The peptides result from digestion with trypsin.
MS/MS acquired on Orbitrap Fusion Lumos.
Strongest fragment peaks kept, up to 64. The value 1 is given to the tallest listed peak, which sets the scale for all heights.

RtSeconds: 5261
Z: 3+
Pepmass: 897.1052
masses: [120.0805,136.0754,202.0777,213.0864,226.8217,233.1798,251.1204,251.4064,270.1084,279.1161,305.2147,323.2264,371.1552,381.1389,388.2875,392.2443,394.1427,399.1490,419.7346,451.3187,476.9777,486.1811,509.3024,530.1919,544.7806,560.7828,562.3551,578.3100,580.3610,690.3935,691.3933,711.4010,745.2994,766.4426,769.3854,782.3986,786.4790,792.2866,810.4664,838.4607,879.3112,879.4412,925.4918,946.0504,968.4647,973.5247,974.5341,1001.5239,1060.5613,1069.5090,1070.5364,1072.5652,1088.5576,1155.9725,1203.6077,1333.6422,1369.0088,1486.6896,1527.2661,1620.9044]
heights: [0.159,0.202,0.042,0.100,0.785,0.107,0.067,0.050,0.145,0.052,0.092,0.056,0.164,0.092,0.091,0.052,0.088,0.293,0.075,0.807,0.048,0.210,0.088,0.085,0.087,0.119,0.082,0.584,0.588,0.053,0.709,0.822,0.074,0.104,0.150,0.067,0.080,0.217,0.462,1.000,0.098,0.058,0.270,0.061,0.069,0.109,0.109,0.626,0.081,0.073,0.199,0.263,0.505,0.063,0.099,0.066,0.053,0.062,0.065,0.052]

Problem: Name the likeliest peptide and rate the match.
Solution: [TMTpro]-SADLFYSPDGEMFDVMEK[TMTpro] (very strong, 99%)

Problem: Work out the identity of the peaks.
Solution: 451.3187 is y1, 580.3610 is y2, 711.4010 is y3, 810.4664 is y4, 925.4918 is y5, 1072.5652 is y6, 1203.6077 is y7, 392.2443 is b1, 578.3100 is b3, 691.3933 is b4, 838.4607 is b5, 1001.5239 is b6, 1088.5576 is b7, 1486.6896 is b11, 562.3551 is y2-H2O, 1070.5364 is b7-H2O, 973.5247 is a6, 1060.5613 is a7, 213.0864 is PD internal, 251.1204 is MF-CO internal, 270.1084 is PDG internal, 279.1161 is MF internal, 394.1427 is MFD internal, 399.1490 is PDGE internal, 530.1919 is PDGEM internal, 120.0805 is imm F, 136.0754 is imm Y, 305.2147 is cleaved tag, 974.5341 is a6 isotope

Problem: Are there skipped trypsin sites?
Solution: Zero.